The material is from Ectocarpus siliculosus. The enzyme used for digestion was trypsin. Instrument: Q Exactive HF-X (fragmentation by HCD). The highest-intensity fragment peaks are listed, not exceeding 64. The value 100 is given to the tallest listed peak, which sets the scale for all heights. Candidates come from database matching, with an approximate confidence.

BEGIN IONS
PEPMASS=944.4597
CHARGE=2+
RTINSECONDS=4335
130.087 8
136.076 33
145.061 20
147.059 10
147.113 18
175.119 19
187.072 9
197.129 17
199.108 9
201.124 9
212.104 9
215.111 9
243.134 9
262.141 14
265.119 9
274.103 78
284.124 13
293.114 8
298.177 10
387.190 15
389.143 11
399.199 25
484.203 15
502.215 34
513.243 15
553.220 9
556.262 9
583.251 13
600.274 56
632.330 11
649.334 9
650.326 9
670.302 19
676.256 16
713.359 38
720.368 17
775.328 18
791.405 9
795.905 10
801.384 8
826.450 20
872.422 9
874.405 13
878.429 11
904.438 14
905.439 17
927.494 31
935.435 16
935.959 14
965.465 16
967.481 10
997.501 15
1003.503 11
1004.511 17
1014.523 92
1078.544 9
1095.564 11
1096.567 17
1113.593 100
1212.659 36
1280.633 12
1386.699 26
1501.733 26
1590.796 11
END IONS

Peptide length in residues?
The peptide is 17 residues long.

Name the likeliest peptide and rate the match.
SGELDC(pam)VVSTIISNHDK
ID confidence: strong
Could also be: n/a

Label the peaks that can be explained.
y1-NH3 130.087; b2 145.061; y1 147.113; int GE 187.072; int IS 201.124; int EL 243.134; y2 262.141; b3 274.103; b4 387.190; y3 399.199; b5-H2O 484.203; b5 502.215; y4 513.243; y5-NH3 583.251; y5 600.274; b6 676.256; y6 713.359; b7 775.328; y7 826.450; b8 874.405; y8 927.494; y9-NH3 997.501; y9 1014.523; y10-NH3 1096.567; y10 1113.593; y11 1212.659; y12 1386.699; y13 1501.733

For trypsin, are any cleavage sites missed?
There are none.

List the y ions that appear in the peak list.
y1, y2, y3, y4, y5, y6, y7, y8, y9, y10, y11, y12 and y13.